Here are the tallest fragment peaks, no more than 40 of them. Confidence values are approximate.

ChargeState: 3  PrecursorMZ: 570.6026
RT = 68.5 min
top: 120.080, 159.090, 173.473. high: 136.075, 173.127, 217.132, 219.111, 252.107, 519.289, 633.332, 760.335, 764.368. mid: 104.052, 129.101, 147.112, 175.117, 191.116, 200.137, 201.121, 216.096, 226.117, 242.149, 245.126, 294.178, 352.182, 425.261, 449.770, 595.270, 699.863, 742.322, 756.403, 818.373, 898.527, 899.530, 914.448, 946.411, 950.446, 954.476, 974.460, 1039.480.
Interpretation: TNPFFEGVDYDHIR
Confidence in the match: 90%
Elemental formula: C78H108N20O24
Calculated monoisotopic mass: 1708.7845 Da
Error: +0.8 ppm
Backbone bonds with an ion: 6 of 13
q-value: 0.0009
Interpreted peaks: Imm-F at 120.080, Imm-Y at 136.075, y1 at 175.117, b2 at 216.096, y5^2 at 352.182, y3 at 425.261, y6 at 818.373, y8 at 974.460
Another precursor seems to contribute: NHPYTFWMNPQFK (3+), giving y1 at 147.112, b2 at 252.107, y2 at 294.178, y4 at 519.289, y5 at 633.332, b6 at 760.335, y6 at 764.368, b7 at 946.411, y7 at 950.446

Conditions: Organism of origin: Labeo rohita. The sample was digested using trypsin. Spectra were recorded on Orbitrap Fusion using HCD fragmentation.